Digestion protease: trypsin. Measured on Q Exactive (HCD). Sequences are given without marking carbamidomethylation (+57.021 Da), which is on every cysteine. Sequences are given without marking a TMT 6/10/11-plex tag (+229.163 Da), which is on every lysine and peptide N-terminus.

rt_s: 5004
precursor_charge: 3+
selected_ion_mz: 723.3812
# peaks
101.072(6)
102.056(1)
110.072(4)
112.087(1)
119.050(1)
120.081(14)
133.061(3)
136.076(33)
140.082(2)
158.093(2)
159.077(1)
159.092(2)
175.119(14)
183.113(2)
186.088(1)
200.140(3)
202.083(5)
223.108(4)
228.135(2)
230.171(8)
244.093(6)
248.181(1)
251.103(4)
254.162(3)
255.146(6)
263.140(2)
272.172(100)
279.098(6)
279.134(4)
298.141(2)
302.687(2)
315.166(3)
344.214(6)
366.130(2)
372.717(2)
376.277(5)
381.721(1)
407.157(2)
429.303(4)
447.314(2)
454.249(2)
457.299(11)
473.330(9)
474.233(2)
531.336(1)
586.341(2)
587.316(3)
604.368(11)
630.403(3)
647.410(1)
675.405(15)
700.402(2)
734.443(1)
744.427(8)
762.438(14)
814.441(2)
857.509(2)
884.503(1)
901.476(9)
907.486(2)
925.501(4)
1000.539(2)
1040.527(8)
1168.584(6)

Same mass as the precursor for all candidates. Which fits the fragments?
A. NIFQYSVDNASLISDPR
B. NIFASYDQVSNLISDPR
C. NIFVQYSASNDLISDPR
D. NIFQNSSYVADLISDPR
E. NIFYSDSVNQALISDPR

It's B: NIFASYDQVSNLISDPR.

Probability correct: 99%
Peak assignments: 101.072 -> immonium Q, 112.087 -> immonium R-NH3, 120.081 -> immonium F, 136.076 -> immonium Y, 158.093 -> y1-NH3, 159.077 -> AS internal, 175.119 -> y1, 200.140 -> QV-CO internal, 202.083 -> SN internal, 223.108 -> SY-CO internal, 228.135 -> QV internal, 230.171 -> tag ion, 244.093 -> DQ internal, 251.103 -> SY internal, 254.162 -> y2-H2O, 255.146 -> y2-NH3, 272.172 -> y2, 279.098 -> YD internal, 315.166 -> QVS internal, 344.214 -> b1, 366.130 -> SYD internal, 407.157 -> YDQ internal, 429.303 -> a2, 457.299 -> b2, 474.233 -> y4, 587.316 -> y5, 604.368 -> b3, 647.410 -> a4, 675.405 -> b4, 700.402 -> y6, 734.443 -> a5, 744.427 -> b5-H2O, 762.438 -> b5, 814.441 -> y7, 901.476 -> y8, 907.486 -> b6-H2O, 925.501 -> b6, 1000.539 -> y9, 1040.527 -> b7, 1168.584 -> b8